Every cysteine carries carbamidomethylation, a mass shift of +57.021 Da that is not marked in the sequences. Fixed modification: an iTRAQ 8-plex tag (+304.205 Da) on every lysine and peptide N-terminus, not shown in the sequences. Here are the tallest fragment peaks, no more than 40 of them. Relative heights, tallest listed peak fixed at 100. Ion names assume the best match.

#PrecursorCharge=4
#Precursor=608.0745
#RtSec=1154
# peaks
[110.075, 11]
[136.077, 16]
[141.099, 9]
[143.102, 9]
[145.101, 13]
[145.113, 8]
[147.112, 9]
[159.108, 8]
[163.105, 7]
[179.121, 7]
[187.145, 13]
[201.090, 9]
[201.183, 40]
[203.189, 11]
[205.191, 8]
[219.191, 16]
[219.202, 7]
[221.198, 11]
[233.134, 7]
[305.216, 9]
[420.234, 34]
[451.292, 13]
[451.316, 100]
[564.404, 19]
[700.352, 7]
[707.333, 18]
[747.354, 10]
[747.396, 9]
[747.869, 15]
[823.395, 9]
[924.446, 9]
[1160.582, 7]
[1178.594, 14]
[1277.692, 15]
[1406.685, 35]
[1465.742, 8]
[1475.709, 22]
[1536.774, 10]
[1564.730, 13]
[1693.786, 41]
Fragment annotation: y1 +K (451.316); y2 +L (564.404); b1 +D (420.234); b4 +ATD (707.333); b8 (1178.594); b10 +VE (1406.685); b11 2+ +S (747.354); b13 +AE (1693.786); b8-H2O (1160.582); b11-H2O (1475.709); b15-H2O 2+ (924.446)
Sequence: DATDDRVTVESAEATLK, probability 90%
Modified residues: only the fixed ones
Molecular formula: C88[13C]14H173N27[15N]2O38
Calculated monoisotopic mass: 2428.2907 Da
Share of listed intensity explained: 48%
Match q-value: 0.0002
Source protein: Isocitrate dehydrogenase [NADP] (Ahy_B05g074517, A0A444YZ62)
Protein positions: 123-139

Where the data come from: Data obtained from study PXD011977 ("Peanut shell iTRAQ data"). Sample source (organism): Arachis hypogaea. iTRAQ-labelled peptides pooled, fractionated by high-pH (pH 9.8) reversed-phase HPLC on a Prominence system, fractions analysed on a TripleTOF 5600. Experimental condition: run type: fraction series; material: shell; extract: high-pH reversed-phase peptide fraction; itraq channels: mixed treatment conditions. Digested with trypsin. The experiment used TripleTOF 5600 as its mass spectrometer.